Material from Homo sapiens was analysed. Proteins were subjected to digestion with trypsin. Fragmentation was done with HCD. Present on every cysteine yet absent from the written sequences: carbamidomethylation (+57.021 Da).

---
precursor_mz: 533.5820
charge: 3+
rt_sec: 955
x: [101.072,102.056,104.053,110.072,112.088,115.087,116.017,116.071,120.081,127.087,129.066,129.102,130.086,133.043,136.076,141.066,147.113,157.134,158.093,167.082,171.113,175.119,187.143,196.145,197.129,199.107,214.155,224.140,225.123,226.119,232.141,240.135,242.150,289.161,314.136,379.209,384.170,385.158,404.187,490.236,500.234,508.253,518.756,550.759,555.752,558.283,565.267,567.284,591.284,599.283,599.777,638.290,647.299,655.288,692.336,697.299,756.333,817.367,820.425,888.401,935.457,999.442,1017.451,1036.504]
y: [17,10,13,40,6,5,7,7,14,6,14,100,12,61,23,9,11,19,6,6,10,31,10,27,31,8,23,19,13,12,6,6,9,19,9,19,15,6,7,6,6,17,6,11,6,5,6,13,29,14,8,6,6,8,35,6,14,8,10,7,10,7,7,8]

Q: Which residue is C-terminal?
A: R (arginine).

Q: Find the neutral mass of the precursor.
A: With 1.00728 as the proton mass, (m/z − 1.00728) × 3 = 1597.724 Da.

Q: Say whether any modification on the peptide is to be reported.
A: Yes, record oxidation on M9.

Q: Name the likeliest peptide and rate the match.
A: QLCPTDKTM(+15.99)EFGR (high, 99%)

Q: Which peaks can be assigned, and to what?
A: 101.072 is a1; 102.056 is imm E; 104.053 is imm M; 112.088 is imm R-NH3; 120.081 is imm F; 133.043 is imm C(cam); 158.093 is y1-NH3; 175.119 is y1; 214.155 is a2; 224.140 is b2-H2O; 225.123 is b2-NH3; 232.141 is y2; 242.150 is b2; 314.136 is int PTD; 379.209 is y3; 384.170 is b3-H2O; 385.158 is b3-NH3; 490.236 is y4-H2O; 500.234 is y8++; 508.253 is y4; 518.756 is y9-CH4SO++; 550.759 is y9++; 567.284 is y10-CH4SO++; 599.283 is y10++; 655.288 is y5; 692.336 is y6-CH4SO; 697.299 is b6-H2O; 756.333 is y6; 935.457 is y8-CH4SO; 1036.504 is y9-CH4SO

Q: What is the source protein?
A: Unconventional myosin-Ig (MYO1G, B0I1T2), residues 501 to 513.

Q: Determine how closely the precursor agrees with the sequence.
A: Theory gives m/z 533.5816; the error is then +0.8 ppm.

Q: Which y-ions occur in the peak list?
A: y1, y2, y3, y4, y5, y6, y8, y9 and y10.